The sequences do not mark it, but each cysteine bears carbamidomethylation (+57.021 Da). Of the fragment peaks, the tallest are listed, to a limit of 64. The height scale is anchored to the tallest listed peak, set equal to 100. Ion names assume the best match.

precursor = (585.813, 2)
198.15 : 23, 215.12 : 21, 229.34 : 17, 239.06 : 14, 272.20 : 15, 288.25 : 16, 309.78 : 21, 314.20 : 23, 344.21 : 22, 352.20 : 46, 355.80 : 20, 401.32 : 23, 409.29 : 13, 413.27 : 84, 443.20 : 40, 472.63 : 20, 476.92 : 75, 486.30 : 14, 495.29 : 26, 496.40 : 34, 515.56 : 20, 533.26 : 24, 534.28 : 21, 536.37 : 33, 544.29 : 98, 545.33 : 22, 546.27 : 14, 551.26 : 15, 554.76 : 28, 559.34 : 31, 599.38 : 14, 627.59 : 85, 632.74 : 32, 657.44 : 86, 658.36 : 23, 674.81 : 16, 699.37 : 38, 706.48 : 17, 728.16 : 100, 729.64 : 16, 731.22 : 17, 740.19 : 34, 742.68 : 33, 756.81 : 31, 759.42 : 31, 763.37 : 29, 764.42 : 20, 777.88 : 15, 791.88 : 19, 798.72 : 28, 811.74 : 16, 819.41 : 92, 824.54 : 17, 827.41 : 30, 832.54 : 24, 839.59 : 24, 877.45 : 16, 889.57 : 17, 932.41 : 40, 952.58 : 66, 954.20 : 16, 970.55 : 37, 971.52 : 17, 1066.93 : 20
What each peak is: y7 at 728.16, y5 at 544.29, y6 at 657.44, b6 at 627.59, y4 at 413.27, b9^2 at 476.92, b9 at 952.58, b4 at 443.20, b5-H2O at 496.40, y8 at 827.41, y6 13C at 658.36, y5 13C at 545.33, b3 at 344.21, b2 at 215.12
Possible sequences:
1. ITEVALMGHLS: 99%
Modified residues: none; Molecular formula: C51H87N13O16S; Calculated monoisotopic mass: 1169.6114 Da; Matched intensity: 40%; Cleavages seen: 7 of 10; Precursor neutral mass: 1169.611 Da

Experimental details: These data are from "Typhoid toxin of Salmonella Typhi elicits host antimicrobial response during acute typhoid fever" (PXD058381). The sample material stems from Homo sapiens. Sample details: material: blood plasma, immunodepleted of 14 abundant proteins. Digested with trypsin. The instrument in this experiment was LTQ Orbitrap Elite; ions were fragmented by CID. The fragment scans are low resolution (about ±0.5 m/z).